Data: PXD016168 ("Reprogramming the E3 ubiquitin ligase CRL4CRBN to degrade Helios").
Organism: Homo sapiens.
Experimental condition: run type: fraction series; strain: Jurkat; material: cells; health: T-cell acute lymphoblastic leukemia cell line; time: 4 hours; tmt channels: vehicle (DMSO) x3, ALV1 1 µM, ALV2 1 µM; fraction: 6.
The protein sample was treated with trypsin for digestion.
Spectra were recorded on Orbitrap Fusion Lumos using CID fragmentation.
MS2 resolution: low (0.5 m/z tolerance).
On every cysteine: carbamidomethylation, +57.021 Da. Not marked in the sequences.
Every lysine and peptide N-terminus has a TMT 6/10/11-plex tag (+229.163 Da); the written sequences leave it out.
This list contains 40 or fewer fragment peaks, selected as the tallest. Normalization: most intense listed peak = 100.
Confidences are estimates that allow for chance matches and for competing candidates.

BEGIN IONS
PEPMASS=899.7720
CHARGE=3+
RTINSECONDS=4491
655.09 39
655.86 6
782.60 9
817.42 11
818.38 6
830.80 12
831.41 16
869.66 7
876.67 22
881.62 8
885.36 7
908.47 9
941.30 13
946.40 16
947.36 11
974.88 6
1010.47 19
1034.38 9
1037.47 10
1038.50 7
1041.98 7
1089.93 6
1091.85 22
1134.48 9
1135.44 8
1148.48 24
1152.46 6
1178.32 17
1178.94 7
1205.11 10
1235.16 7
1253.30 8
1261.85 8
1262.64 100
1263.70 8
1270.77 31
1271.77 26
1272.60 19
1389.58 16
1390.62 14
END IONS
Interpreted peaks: 655.09: y11^2+; 1148.48: b18^2+; 876.67: y15^2+; 1091.85: b17^2+; 1010.47: b16^2+; 1178.32: y20^2+; 946.40: b6; 1389.58: b10; 1390.62: b10 M+1; 941.30: y16^2+; 830.80: b12^2+; 817.42: b5; 947.36: b6 M+1; 1037.47: y9; 1134.48: y10-H2O; 908.47: y8; 1034.38: y18^2+; 1253.30: b20-H2O^2+; 1135.44: y10-H2O M+1; 1038.50: y9 M+1; 1152.46: y10; 974.88: b15^2+; 818.38: b5 M+1
Sequence: LCQGEELQSDRDETGAYLIDR, probability 0.99
Theoretical neutral mass: 2696.2915 Da
Precursor error: +1.0 ppm
Intensity explained: 53%
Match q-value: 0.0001
Protein's organism: Homo sapiens
Residues whose order the peaks leave open: C2-Q3, G4-E5, L7-D10, T14-G15, I19-R21